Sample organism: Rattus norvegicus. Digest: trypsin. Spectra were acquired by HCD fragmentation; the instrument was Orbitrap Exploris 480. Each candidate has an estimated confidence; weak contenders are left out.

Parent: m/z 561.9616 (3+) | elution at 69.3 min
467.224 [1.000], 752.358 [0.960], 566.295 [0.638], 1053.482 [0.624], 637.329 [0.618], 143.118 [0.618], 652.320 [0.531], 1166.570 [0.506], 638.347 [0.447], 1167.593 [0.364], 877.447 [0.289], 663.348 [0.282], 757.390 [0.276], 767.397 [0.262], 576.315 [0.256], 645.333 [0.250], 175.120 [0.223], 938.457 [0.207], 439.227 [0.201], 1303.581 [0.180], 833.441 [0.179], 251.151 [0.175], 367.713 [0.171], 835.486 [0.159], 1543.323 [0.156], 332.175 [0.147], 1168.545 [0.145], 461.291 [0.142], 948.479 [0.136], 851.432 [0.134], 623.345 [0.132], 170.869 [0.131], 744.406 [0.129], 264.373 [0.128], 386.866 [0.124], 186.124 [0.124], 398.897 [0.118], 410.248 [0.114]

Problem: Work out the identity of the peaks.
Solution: 175.120 y1 +R, 467.224 y3 +YE, 566.295 y4 +V, 637.329 y5 +A, 752.358 y6 +D, 851.432 y7 +V, 938.457 y8 +S, 1053.482 y9 +D, 1166.570 y10 +L, 652.320 y11++ +H, 757.390 y13++ +PL, 833.441 b8, 143.118 a2, 251.151 LH internal, 576.315 PLHLD internal, 663.348 PLHLDS internal

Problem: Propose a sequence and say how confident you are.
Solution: GLPLHLDSVDAVYER (confidence 99%)

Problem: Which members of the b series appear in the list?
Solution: b8.

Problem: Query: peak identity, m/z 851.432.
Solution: The ion at m/z 851.432 is y7, corresponding to the last 7 residues (VDAVYER), charge 1+.

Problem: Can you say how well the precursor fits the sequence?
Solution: m/z (calc) = 561.9615; error = +0.1 ppm.